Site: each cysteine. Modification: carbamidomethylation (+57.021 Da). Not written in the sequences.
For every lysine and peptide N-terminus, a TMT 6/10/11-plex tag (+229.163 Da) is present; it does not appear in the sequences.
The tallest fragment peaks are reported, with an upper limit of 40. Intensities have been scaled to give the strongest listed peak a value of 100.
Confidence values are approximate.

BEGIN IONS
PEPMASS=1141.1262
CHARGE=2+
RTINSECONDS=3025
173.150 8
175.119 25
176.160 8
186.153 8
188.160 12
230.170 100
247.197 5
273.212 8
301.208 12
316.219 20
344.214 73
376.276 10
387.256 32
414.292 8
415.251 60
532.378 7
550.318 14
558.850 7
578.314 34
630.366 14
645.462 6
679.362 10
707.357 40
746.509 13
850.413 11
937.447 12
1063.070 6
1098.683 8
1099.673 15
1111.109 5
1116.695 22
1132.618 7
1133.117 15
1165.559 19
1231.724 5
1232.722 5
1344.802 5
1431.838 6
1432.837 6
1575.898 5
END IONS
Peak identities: y1 +R 175.119 | y2 +K 532.378 | y3 +L 645.462 | y4 +T 746.509 | y7 +QLE 1116.695 | y7^2 558.850 | y8 +D 1231.724 | y9 +L 1344.802 | y10 +S 1431.838 | b1 +N 344.214 | b2 +A 415.251 | b3 +Y 578.314 | b4 +E 707.357 | b5 +E[Methyl] 850.413 | b6 +S 937.447 | b8 +LD 1165.559 | y7-H2O 1098.683 | y7-NH3 1099.673 | a1 316.219 | a2 387.256 | a3 550.318 | a4 679.362 | prec-NH3^2 1132.618 | whole tag 230.170 | prec-NH3^2 M+1 1133.117 | y8 M+1 1232.722 | y10 M+1 1432.837
Best candidate: NAYEE[Methyl]SLDQLETLKR
Certainty: 90%
Elemental formula: C94[13C]8H167N23[15N]2O33; Calculated monoisotopic mass: 2280.2367 Da; Precursor mass error: +0.5 ppm; Backbone bonds with an ion: 12 of 14; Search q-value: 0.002; Neutral mass: 2280.238 Da; Order not shown by the fragments: Q9-E11

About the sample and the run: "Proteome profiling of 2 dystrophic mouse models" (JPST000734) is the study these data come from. The sample is from Mus musculus. Sample conditions: strain: C57BL/6 background; material: tibialis anterior muscle; health: mixed: healthy and Duchenne muscular dystrophy models; time: 16 weeks of age; multiplexed genotypes: wild type, mdx, mdx52 (3 mice each); fraction: IEF fraction 62. Peptides were produced with trypsin as the protease. Fragmentation was carried out by HCD, with Q Exactive as the instrument.